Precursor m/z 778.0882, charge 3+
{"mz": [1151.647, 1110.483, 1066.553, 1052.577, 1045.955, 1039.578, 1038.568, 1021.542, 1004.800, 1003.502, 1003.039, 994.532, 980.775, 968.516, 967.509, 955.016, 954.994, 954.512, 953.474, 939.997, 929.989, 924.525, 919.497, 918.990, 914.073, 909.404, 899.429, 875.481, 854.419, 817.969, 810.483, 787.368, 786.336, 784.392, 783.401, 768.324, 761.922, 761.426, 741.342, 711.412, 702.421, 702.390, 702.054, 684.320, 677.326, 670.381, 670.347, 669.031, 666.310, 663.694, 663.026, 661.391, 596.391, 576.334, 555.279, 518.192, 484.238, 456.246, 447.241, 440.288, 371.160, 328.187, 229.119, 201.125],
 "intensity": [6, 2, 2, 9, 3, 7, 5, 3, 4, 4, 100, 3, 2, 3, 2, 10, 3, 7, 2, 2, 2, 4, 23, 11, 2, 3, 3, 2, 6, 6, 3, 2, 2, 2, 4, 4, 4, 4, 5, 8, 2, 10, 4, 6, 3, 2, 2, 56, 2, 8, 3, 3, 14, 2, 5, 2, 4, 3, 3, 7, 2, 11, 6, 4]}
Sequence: DLVPASDLAEGLLNNVDRPPVK
Assignment confidence: secure
Modified residues: none
Precursor error: -0.3 ppm
Matched intensity: 73%
Backbone bonds with an ion: 15 of 21
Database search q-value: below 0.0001
Observed mass: 2331.243 Da
Peak labels:
ion	m/z
y4	440.288
y5	596.391
y6	711.412
y7	810.483
y8	924.525
y9	1038.568
y10	1151.647
y10^2+	576.334
y12^2+	661.391
y14^2+	761.426
y15^2+	817.969
y16^2+	875.481
y17^2+	918.990
y18^2+	954.512
y19^2+	1003.039
y19^3+	669.031
y20^2+	1052.577
y20^3+	702.054
b2	229.119
b3	328.187
y9-17	1021.542
y19-17^2+	994.532
a2	201.125
PASD internal	371.160
PASDL internal	484.238
PASDLA internal	555.279
y14^2+ isotope	761.922
y17^2+ isotope	919.497
y18^2+ isotope	955.016

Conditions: The sample was taken from Adineta vaga. Sample conditions: material: whole animal soluble protein extract. Enzyme: trypsin. Instrument: timsTOF Pro.